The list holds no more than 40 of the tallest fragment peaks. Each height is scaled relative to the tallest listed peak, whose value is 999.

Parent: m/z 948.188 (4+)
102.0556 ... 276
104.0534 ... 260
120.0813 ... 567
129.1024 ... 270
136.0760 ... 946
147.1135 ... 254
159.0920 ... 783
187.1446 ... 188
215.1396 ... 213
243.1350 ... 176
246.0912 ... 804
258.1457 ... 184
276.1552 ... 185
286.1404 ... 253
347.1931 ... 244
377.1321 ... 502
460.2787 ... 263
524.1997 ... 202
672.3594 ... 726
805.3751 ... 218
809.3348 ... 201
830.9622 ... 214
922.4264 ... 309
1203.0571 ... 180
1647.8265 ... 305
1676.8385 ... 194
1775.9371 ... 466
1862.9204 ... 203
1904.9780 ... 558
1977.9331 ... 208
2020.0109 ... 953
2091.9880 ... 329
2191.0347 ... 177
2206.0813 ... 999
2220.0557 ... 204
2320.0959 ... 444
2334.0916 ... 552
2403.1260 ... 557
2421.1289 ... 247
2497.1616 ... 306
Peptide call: MNMFIGDILEEYNQNDWYELNKDELPDLAEK (confidence 99%)
Calculated monoisotopic mass: 3788.7226 Da
Precursor neutral mass: 3788.723 Da
Order not shown by the fragments: M1-N2, I5-D7, L9-E11, Y18-L25, P26-D27
Peak identities: imm Y 136.08; b2 246.09; imm W 159.09; y6 672.36; imm F 120.08; y19 2334.09; b3 377.13; y17 2091.99; b8 922.43; y20 2497.16; imm E 102.06; y1-H2O 129.10; y4 460.28; imm M 104.05; y1 147.11; int. IGD 286.14; y3 347.19; int. LE-CO 215.14; y16 1977.93; y18 2220.06; y15 1862.92; b4 524.20; b7 809.33; y14 1676.84; y2 276.16; y2-H2O 258.15; int. LE 243.14

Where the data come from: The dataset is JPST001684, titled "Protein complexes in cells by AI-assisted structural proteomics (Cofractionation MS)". organism=Bacillus subtilis subsp. subtilis str. 168. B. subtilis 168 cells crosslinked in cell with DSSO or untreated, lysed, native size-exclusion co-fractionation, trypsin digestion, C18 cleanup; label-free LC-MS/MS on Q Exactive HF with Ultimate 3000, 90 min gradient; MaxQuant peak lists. Experimental condition: strain: 168. Proteins were cut into peptides with trypsin.